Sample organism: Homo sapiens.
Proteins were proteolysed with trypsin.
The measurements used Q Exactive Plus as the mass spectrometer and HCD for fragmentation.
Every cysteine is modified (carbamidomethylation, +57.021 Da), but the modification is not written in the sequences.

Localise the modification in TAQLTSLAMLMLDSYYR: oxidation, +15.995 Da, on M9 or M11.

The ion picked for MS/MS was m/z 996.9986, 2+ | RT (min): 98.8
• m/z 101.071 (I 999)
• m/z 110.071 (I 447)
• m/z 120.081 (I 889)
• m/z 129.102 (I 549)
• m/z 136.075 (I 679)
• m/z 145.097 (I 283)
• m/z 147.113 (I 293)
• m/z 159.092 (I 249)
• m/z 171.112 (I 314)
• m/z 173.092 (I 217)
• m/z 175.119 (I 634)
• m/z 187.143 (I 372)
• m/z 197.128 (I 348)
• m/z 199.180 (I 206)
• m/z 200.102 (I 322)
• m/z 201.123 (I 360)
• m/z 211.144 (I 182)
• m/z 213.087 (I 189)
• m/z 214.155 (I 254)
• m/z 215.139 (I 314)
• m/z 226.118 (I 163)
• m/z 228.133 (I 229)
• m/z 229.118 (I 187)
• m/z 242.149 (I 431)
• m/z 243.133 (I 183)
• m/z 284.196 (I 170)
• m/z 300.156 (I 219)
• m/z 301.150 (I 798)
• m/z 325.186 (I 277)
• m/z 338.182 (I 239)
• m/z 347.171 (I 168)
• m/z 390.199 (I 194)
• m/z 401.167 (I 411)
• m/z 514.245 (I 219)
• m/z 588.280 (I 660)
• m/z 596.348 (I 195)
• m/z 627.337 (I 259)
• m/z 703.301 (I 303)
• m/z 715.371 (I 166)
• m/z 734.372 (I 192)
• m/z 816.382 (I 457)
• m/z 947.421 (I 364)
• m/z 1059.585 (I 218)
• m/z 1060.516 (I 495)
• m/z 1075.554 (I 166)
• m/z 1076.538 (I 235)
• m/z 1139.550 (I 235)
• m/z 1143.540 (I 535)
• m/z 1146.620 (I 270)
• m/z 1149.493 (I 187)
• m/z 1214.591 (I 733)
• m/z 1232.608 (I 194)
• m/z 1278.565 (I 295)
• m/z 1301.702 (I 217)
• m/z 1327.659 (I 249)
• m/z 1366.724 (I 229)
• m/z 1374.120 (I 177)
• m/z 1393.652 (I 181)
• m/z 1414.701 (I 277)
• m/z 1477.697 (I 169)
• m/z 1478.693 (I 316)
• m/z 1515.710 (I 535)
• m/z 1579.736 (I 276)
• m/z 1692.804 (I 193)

Looking at y7 at 947.421 and y8 at 1060.516, the match is with M9, not with M11. The location is M9: TAQLTSLAM[Oxidation]LMLDSYYR.

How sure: 99%
Peak assignments:
| m/z | ion |
|---|---|
| 101.071 | immonium Q |
| 136.075 | immonium Y |
| 145.097 | a2 |
| 173.092 | b2 |
| 175.119 | y1 |
| 301.150 | b3 |
| 338.182 | y2 |
| 588.280 | y4 |
| 703.301 | y5 |
| 816.382 | y6 |
| 947.421 | y7 |
| 1060.516 | y8 |
| 1143.540 | y9-CH4SO |
| 1278.565 | y10 |
| 1327.659 | y11-CH4SO |
| 1414.701 | y12-CH4SO |
| 1478.693 | y12 |
| 1579.736 | y13 |
| 1692.804 | y14 |